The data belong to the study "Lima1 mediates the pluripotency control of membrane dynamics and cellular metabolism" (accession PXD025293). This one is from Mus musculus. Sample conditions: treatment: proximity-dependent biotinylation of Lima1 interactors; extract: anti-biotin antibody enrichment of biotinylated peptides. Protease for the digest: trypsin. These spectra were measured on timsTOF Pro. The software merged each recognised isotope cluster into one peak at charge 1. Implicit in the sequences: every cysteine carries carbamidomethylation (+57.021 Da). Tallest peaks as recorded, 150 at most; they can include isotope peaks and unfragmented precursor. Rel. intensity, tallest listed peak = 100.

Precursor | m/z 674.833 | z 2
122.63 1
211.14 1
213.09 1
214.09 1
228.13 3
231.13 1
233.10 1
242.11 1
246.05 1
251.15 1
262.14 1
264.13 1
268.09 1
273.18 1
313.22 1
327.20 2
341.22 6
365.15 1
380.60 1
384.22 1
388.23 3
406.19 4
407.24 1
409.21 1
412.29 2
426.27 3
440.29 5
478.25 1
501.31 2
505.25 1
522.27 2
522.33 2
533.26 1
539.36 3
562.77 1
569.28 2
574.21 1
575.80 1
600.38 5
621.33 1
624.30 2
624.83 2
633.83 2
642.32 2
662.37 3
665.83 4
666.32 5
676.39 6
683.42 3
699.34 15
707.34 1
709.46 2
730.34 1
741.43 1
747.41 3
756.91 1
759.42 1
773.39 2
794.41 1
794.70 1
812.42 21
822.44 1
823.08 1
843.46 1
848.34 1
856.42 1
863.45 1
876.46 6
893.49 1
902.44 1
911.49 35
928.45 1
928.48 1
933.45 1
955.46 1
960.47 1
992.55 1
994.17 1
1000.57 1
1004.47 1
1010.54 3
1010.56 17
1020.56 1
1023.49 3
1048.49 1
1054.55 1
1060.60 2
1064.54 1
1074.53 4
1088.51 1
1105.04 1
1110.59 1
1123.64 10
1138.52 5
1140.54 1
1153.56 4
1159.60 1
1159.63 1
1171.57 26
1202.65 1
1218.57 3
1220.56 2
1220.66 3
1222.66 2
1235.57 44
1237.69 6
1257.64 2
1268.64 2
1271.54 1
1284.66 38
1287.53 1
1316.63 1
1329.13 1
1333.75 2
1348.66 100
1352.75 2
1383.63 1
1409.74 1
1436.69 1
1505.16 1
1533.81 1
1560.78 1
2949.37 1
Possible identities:
  LPDM[Oxidation]EM[Oxidation]VINVR [99%]
Elemental formula: C56H97N15O19S2
Calculated monoisotopic mass: 1347.6527 Da
Matched intensity: 42%
Cleavages seen: 8 of 10
Species: Mus musculus
Stretches of unproven order: N9-R11
Marked peaks:
y3: 388.23
y4: 501.31
y5: 600.38
y6: 747.41
y7: 876.46
y8: 1023.49
y9: 1138.52
y10: 1235.57
b2: 211.14
b7: 848.34
y6-CH4SO: 683.42
y9-CH4SO: 1074.53
y10-CH4SO: 1171.57
b4-CH4SO: 409.21
p-NH3++: 666.32
p: 1348.66